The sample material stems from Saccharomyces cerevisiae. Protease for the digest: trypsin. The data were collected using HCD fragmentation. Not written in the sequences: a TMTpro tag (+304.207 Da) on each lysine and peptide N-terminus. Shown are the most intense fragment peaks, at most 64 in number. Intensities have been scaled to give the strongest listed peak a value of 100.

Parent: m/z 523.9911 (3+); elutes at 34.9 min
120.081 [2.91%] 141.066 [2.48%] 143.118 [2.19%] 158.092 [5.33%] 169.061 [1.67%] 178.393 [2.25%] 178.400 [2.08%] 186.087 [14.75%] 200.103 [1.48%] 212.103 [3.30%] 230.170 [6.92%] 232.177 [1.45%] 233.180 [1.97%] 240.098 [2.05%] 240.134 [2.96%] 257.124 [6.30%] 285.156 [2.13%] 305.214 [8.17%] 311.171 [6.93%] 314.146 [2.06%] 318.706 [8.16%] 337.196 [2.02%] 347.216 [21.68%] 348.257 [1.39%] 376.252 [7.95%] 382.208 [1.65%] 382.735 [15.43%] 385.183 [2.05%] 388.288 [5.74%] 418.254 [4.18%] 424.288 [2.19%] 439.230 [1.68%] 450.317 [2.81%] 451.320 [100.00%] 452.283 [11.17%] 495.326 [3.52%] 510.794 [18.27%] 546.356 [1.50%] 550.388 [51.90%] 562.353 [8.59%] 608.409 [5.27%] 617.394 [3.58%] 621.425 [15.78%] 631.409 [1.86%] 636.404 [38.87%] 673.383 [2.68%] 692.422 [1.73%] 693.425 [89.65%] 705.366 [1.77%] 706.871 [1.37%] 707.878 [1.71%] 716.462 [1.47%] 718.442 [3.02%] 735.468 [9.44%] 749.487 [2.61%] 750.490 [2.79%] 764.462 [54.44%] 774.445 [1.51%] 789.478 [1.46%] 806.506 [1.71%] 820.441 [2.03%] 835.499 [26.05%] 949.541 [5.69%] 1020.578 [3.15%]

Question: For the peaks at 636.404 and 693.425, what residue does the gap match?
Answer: The interval measures 57.021 and matches glycine (G), residue mass 57.021.

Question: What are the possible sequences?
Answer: FALGAANAVK - 99%

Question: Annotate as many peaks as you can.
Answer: 451.320: y1; 550.388: y2; 621.425: y3; 735.468: y4; 806.506: y5; 452.283: b1; 636.404: b3; 693.425: b4; 764.462: b5; 835.499: b6; 949.541: b7; 1020.578: b8; 718.442: y4-NH3; 789.478: y5-NH3; 424.288: a1; 495.326: a2; 608.409: a3; 158.092: int(AN-CO); 186.087: int(AN); 200.103: int(GAA); 257.124: int(AAN); 285.156: int(NAV); 314.146: int(GAAN); 120.081: immonium F; 305.214: whole tag

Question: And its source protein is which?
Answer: Eisosome protein 1 (EIS1, Q05050), residues 287 to 296.

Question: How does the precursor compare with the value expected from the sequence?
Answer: Expected m/z 523.9918; deviation -1.3 ppm.